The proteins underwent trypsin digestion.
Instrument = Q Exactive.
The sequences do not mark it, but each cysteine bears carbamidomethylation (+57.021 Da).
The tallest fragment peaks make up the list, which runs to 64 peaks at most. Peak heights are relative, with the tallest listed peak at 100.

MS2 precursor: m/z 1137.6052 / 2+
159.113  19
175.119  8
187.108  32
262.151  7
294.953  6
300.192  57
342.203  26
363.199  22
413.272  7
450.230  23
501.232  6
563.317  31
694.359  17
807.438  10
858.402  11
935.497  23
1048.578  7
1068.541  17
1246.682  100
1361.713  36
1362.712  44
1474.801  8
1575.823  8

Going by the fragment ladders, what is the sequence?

The 2+ precursor at m/z 1137.6052 corresponds to a neutral mass of 2273.196 Da.

Series: y; read from: C-terminus; start: water plus a proton (19.018):
y1 175.119: +156.101 = R
y2 262.151: +87.032 = S
y3 363.199: +101.048 = T
y4 450.230: +87.031 = S
y5 563.317: +113.087 = L/I
y6 694.359: +131.042 = M
y7 807.438: +113.079 = L/I
y8 935.497: +128.059 = Q
y9 1048.578: +113.081 = L/I
y11 1246.682: +198.104 = possibly P + T
y12 1361.713: +115.031 = D
y13 1474.801: +113.088 = L/I
Last y -> MH+ (whole peptide): 799.40 = an unresolved gap

b ladder, read from the N-terminal end, beginning with a proton (1.007):
b2 187.108: +186.101 = possibly S + V
b3 300.192: +113.084 = L/I
b4 413.272: +113.080 = L/I

b 413.272 plus y 1474.801 differs from the neutral mass plus two protons by 387.14 = an unresolved gap

So far the sequence reads [186.101 Da]LL[387.14 Da]LD[198.104 Da]LQLMLSTSR, with masses in place of the unread parts. Mass does not tell L from I, so L stands for either.

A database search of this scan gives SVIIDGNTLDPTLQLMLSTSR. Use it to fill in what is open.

The gap of 186.101 is SV, calculated 186.100.
The gap of 387.14 is DGNT, calculated 387.139.
The gap of 198.104 is PT, calculated 198.100.
The whole peptide comes to 2273.194 Da, against 2273.196 measured.

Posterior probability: 99%
Interpreted peaks: {"1246.682": "y11", "300.192": "b3", "1362.712": "y12 isotope", "1361.713": "y12", "187.108": "b2", "563.317": "y5", "342.203": "int. IID", "450.230": "y4", "935.497": "y8", "363.199": "y3", "159.113": "a2", "694.359": "y6", "807.438": "y7", "1474.801": "y13", "175.119": "y1", "1048.578": "y9", "413.272": "b4", "262.151": "y2"}